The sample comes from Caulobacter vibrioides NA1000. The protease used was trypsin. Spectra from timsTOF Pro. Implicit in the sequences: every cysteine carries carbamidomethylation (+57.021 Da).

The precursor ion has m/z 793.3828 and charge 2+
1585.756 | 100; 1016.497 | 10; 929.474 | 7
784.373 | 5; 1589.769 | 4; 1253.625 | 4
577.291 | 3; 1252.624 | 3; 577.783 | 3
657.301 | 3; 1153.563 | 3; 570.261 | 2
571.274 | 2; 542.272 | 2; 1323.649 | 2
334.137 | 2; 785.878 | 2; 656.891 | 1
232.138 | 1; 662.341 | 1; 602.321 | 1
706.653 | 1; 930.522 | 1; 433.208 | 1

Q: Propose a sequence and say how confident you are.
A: FDAVHSPTEGVVDGR (confidence 99%)

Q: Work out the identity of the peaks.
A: 1585.756 [prec], 1016.497 [y10], 929.474 [y9], 784.373 [prec-H2O^2+], 1253.625 [y12 M+1], 577.291 [y11^2+], 1252.624 [y12], 657.301 [b6], 1153.563 [y11], 570.261 [b5], 542.272 [a5], 1323.649 [y13], 334.137 [b3], 232.138 [y2], 662.341 [y13^2+], 602.321 [y6], 433.208 [b4]

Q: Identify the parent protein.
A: Serine palmitoyltransferase (spt, A0A0H3C7E9), residues 29 to 43.

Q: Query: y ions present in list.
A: y2, y6, y9, y10, y11, y12 and y13.